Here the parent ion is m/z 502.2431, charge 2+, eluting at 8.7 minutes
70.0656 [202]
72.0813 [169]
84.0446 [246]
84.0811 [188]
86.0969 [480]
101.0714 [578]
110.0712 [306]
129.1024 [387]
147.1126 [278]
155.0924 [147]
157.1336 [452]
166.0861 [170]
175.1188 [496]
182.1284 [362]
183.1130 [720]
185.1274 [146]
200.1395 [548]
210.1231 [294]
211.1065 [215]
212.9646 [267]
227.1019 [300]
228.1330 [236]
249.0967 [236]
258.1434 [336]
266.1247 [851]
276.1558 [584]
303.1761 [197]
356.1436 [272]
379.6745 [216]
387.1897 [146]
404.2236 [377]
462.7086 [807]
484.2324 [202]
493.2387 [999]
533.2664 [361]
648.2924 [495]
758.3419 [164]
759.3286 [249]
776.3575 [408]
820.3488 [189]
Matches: {"QVQDETQR": 0.99}
Mods: none; Chemical formula: C39H66N14O17; Monoisotopic mass: 1002.4730 Da; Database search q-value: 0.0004; Protein: Plectin (PLEC, A0A3Q1MRS3); Protein positions: 1669-1676; Organism: Bos taurus; Measured neutral mass: 1002.472 Da
Interpreted peaks: y1+ = 175.1188 | y2+ = 303.1761 | y3+ = 404.2236 | y4+ = 533.2664 | y5+ = 648.2924 | y6+ = 776.3575 | b2+ = 228.1330 | y6-H2O+ = 758.3419 | y6-NH3+ = 759.3286 | y6-H2O++ = 379.6745 | b2-H2O+ = 210.1231 | b2-NH3+ = 211.1065 | a1+ = 101.0714 | a2+ = 200.1395 | parent-H2O++ = 493.2387 | imm(V) = 72.0813 | imm(E-H2O) = 84.0446

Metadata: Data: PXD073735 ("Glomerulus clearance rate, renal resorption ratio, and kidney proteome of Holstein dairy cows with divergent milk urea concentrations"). Sample from Bos taurus. Recorded for this sample: strain: German Holstein; material: kidney cortex and medulla; medium: total mixed ration, 15% crude protein. Digestion of the proteins employed trypsin. The measurements were made on Q Exactive HF.